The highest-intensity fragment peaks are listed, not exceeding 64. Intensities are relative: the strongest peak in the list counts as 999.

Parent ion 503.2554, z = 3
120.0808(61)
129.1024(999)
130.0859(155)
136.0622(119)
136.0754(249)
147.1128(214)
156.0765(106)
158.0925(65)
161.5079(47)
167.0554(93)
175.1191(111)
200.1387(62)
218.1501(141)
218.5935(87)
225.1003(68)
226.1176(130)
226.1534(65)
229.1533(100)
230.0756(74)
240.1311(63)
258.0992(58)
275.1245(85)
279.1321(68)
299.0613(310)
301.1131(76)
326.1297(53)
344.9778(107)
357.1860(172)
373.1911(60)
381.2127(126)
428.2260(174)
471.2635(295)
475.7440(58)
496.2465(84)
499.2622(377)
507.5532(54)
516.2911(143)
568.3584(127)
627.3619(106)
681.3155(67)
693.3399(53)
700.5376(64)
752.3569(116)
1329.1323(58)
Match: RAEAAKEAANDYAK (very strong, 99%)
Modifications: none; Theoretical neutral mass: 1506.7427 Da; Precursor error: +1.1 ppm; Cleavages seen: 9 of 13; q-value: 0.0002; Order not fixed by the main ion series: R1-E3, A9-D11
Labelled peaks: 129.1024: y1-H2O, 130.0859: y1-NH3, 136.0754: immonium Y, 147.1128: y1, 200.1387: y2-H2O, 218.1501: y2, 301.1131: int. AND, 357.1860: b3, 381.2127: y3, 428.2260: b4, 499.2622: b5, 627.3619: b6, 681.3155: y6, 752.3569: y7

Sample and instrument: Experimental condition: material: conidial surface peptides (trypsin shaving); medium: potato dextrose agar. Digestion protease: trypsin. Analysis was carried out on Q Exactive HF.